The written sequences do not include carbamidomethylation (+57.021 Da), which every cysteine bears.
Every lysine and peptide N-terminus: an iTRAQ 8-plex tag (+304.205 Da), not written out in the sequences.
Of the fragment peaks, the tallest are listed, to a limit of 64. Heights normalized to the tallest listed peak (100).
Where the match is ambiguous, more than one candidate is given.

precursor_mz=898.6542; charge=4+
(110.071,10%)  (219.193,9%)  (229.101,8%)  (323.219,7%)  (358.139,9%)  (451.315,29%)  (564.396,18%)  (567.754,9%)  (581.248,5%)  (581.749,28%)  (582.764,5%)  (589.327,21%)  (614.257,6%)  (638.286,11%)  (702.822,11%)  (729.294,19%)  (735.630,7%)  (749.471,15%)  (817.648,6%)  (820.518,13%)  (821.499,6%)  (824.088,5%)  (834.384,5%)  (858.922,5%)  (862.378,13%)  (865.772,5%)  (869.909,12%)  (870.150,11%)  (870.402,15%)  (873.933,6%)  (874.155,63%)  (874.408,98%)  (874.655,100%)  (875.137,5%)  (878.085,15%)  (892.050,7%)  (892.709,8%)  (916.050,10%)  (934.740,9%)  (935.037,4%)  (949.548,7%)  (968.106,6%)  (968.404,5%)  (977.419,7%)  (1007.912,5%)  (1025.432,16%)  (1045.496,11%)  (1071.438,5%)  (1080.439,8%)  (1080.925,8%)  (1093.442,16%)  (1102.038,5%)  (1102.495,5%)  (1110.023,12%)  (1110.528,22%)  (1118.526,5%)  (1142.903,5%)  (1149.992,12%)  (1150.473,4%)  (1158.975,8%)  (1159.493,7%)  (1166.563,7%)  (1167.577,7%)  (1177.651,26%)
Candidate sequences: {"S(ph)DSEDY(ph)HIESTDAGASATIPMEAGQIK": "very low", "SDS(ph)EDY(ph)HIESTDAGASATIPMEAGQIK": "very low"}
Localization is not certain.
Observed mass: 3590.588 Da
Fragment ions (top candidate): imm(H) 110.071 | int PME 358.139 | y1 451.315 | y2 564.396 | y8²⁺ 589.327 | int PMEAGQ 614.257 | y4 749.471 | y5 820.518 | p-H3PO4⁴⁺ 874.155 | p-H3PO4⁴⁺ M+1 874.408 | p-H3PO4⁴⁺ M+2 874.655 | y6 949.548 | b19-H3PO4²⁺ 1158.975 | y8 1177.651

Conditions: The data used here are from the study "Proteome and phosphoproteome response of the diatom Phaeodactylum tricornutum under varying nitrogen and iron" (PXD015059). The analysed material came from Phaeodactylum tricornutum. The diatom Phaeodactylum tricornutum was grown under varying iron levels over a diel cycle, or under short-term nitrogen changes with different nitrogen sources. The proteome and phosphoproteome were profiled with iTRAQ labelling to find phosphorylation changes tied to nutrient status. Sample conditions: material: cells. Protease for the digest: trypsin. MS used: LTQ Orbitrap Velos.